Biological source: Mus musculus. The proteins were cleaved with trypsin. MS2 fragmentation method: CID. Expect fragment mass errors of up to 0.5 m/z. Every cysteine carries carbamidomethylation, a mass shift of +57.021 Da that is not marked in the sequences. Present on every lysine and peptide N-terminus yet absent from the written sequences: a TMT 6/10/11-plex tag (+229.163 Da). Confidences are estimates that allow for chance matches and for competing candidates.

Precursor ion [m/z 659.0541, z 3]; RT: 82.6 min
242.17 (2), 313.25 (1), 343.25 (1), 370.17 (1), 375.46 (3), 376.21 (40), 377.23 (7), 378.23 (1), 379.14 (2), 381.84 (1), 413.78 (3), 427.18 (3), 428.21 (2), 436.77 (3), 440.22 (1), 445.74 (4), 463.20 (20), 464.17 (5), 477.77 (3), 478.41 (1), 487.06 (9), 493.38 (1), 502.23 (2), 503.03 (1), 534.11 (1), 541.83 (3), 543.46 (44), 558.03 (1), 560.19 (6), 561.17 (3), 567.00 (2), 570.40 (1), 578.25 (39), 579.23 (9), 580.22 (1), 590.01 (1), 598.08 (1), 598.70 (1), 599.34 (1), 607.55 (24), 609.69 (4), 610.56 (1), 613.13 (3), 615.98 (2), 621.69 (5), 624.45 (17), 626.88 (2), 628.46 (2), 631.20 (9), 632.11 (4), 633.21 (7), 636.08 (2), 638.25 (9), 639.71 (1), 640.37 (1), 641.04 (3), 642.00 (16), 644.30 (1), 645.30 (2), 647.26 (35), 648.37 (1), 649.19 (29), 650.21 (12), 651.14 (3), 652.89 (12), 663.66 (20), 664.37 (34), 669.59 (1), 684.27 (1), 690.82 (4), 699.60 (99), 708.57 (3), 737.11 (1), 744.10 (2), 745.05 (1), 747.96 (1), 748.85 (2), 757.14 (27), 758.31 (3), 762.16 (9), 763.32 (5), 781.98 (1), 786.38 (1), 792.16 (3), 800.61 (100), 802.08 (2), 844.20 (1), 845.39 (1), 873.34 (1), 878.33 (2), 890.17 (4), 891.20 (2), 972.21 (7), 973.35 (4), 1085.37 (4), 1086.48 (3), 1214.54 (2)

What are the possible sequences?
IAELTSQLQLADSK
Reliability: almost certain, 99%
Could also be: none

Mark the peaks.
376.21 = y1 | 463.20 = y2 | 578.25 = y3 | 649.19 = y4 | 762.16 = y5 | 445.74 = y6++ | 609.69 = y9++ | 487.06 = b7++ | 1085.37 = b8 | 543.46 = b8++ | 607.55 = b9++ | 664.37 = b10++ | 699.60 = b11++ | 800.61 = b13++ | 560.19 = y3-H2O | 631.20 = y4-H2O | 638.25 = b4-H2O | 477.77 = b7-H2O++ | 757.14 = b12++ or b5 | 652.89 = precursor-H2O+++ | 377.23 = y1 iso1 | 464.17 = y2 iso1 | 579.23 = y3 iso1 | 632.11 = y4-H2O iso1 | 650.21 = y4 iso1 | 763.32 = y5 iso1